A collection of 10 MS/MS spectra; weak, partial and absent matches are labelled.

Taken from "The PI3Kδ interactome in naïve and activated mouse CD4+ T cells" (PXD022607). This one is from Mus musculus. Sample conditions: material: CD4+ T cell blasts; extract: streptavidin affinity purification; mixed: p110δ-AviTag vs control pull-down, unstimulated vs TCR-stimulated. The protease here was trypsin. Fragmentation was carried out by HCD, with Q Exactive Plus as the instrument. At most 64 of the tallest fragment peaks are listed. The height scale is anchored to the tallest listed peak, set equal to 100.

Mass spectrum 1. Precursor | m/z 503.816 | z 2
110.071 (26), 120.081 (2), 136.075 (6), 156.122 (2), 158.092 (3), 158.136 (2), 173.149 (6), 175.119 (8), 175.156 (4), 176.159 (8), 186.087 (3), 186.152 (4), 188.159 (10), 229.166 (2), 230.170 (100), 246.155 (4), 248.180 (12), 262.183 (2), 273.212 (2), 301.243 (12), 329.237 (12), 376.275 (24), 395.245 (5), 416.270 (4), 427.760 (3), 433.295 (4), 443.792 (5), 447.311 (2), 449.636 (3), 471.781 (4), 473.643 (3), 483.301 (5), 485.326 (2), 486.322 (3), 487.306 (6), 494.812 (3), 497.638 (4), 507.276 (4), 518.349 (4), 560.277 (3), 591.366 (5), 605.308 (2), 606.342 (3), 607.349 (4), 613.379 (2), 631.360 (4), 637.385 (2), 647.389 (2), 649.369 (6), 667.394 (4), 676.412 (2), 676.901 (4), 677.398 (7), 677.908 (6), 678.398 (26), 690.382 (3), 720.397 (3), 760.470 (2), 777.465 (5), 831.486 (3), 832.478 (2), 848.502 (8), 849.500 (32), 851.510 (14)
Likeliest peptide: not identified

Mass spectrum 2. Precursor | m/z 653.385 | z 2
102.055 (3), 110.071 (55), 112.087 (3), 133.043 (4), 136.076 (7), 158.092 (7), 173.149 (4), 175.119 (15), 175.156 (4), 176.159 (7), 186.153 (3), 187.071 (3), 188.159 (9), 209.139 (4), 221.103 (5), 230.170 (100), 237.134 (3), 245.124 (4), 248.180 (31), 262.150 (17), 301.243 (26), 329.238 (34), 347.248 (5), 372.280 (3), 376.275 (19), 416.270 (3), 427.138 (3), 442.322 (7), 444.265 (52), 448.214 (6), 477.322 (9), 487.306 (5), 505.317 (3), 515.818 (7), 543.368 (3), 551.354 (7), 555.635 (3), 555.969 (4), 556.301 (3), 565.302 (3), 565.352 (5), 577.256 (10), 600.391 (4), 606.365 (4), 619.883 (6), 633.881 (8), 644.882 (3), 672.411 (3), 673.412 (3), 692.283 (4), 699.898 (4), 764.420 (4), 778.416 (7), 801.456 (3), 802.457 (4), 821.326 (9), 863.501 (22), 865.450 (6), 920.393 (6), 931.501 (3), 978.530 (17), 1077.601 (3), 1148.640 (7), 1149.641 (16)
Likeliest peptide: (tmt)-VITEEEK(tmt) - moderate, 75%; else another sequence or form - very low, 25%
Fragment matches:
102.055 imm. E
230.170 tag ion
301.243 a1
329.238 b1
376.275 y1
442.322 b2
487.306 y2-H2O
505.317 y2
543.368 b3
672.411 b4
801.456 b5

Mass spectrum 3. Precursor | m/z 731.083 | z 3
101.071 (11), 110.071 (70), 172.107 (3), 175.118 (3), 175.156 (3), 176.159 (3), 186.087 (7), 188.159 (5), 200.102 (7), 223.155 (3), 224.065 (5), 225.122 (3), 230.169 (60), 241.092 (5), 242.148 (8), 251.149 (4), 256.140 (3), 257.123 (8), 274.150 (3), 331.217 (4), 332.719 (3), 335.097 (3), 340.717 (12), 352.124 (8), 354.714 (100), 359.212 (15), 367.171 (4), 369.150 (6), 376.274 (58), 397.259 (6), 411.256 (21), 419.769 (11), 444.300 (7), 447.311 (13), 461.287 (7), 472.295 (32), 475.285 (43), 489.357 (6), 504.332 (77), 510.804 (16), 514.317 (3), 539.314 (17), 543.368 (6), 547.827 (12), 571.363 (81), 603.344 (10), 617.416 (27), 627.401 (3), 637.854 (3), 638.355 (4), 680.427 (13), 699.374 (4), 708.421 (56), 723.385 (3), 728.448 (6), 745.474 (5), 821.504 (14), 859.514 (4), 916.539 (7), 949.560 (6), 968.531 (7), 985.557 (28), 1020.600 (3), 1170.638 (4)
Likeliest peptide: unknown

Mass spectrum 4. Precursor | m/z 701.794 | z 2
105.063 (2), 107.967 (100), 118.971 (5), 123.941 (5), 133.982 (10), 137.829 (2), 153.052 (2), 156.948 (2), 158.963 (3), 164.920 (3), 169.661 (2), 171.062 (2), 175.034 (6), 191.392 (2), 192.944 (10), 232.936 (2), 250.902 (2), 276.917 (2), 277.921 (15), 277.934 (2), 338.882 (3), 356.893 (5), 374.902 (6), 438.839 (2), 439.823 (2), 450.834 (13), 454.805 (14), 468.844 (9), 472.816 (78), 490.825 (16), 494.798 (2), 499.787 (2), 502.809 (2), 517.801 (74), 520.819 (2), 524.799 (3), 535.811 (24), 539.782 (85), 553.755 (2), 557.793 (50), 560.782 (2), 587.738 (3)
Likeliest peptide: none found

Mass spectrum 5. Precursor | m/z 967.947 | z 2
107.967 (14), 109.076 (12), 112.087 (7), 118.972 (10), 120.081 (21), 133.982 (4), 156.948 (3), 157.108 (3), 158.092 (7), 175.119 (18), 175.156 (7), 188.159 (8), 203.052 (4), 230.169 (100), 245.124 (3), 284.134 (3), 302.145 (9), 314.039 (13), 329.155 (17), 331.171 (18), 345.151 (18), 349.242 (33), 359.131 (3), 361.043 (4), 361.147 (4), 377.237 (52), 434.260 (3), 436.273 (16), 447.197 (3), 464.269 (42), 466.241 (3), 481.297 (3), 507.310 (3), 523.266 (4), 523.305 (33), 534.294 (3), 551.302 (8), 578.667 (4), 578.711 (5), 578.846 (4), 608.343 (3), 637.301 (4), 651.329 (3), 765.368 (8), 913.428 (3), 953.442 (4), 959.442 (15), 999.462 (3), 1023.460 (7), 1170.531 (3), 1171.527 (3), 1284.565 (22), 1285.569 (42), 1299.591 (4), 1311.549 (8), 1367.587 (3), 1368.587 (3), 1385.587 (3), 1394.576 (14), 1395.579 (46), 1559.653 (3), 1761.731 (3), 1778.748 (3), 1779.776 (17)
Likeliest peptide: unknown

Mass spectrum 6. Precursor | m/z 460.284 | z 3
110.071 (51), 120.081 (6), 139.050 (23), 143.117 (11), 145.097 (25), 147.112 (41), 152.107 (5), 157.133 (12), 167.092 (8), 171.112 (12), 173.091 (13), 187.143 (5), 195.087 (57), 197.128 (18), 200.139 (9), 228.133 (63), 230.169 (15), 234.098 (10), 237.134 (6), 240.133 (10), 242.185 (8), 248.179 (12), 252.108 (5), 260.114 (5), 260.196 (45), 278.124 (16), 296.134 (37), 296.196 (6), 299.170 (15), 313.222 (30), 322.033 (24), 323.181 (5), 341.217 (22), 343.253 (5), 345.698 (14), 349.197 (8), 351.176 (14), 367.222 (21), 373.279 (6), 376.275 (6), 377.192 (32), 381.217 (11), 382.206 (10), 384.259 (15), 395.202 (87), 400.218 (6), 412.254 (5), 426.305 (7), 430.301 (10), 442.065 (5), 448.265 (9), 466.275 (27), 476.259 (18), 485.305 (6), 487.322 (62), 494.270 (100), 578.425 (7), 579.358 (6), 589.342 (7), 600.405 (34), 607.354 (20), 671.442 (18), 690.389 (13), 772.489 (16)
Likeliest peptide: unassigned

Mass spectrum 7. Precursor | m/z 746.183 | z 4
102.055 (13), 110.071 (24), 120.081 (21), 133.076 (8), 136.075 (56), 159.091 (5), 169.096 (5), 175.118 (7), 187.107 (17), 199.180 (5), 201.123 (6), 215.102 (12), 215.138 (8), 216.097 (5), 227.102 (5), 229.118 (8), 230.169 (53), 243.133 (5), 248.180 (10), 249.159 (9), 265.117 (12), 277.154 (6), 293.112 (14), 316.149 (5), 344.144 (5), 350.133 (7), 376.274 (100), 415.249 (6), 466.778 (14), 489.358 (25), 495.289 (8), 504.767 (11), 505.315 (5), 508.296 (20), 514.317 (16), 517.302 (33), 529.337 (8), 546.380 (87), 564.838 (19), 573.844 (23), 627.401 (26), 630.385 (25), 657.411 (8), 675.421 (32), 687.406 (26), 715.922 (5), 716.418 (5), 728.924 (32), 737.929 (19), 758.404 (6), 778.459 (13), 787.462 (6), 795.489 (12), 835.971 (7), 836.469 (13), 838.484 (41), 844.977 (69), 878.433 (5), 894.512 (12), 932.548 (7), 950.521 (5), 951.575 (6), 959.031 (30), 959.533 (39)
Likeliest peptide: not identified

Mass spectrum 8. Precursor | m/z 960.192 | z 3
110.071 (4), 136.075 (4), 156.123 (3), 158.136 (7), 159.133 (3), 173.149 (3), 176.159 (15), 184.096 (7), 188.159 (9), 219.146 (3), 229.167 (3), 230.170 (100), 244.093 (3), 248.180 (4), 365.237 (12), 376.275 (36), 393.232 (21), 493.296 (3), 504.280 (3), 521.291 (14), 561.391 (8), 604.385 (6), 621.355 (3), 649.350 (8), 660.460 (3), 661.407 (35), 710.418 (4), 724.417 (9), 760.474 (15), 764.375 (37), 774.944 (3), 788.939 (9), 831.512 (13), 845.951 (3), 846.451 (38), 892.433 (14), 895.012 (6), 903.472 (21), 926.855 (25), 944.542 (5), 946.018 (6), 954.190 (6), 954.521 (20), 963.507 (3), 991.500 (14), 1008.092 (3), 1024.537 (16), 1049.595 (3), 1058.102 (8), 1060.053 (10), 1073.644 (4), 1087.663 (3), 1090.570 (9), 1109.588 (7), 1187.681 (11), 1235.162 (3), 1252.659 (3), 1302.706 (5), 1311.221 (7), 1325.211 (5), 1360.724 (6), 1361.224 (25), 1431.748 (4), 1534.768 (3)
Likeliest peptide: no reliable match

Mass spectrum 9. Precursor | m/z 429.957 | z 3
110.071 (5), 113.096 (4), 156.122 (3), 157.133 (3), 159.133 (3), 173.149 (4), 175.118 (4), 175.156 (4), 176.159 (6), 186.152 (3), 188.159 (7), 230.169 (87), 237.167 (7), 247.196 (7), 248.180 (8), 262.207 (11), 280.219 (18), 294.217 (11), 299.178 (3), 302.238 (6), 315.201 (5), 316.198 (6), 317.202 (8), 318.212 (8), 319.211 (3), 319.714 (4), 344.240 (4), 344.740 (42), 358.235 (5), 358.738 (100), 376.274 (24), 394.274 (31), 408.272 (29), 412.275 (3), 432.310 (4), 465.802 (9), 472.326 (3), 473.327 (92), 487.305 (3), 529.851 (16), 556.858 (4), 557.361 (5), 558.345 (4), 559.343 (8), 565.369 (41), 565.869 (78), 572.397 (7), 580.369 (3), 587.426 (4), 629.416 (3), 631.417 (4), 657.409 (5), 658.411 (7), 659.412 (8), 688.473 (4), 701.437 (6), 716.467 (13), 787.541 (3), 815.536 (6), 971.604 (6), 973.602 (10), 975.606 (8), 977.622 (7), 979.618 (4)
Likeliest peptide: no reliable match

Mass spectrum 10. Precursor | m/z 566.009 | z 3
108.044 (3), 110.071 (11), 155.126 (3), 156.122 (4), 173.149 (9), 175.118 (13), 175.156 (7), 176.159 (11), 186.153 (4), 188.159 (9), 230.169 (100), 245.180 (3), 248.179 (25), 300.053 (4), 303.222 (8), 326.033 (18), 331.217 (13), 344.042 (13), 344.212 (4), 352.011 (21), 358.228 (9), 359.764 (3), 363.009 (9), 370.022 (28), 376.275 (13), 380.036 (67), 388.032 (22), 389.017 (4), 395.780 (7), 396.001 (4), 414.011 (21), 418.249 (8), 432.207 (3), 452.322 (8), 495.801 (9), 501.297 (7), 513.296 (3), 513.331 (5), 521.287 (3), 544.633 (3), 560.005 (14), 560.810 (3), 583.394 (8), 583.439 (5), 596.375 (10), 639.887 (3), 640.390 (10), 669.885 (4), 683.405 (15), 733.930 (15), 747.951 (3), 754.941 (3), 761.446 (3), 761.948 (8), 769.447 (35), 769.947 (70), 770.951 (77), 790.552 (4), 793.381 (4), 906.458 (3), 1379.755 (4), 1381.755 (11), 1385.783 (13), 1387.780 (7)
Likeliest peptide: (tmt)-TSSSGGSLGK(tmt)K(tmt) - moderate, 80%; else another sequence or form - very low, 20%
Fragment matches:
230.169 tag ion
303.222 a1
331.217 b1
376.275 y1
395.780 y3^2
418.249 b2
452.322 y4^2
560.005 prec-H2O^3
596.375 y8^2
639.887 y9^2
683.405 y10^2
790.552 y3
793.381 b7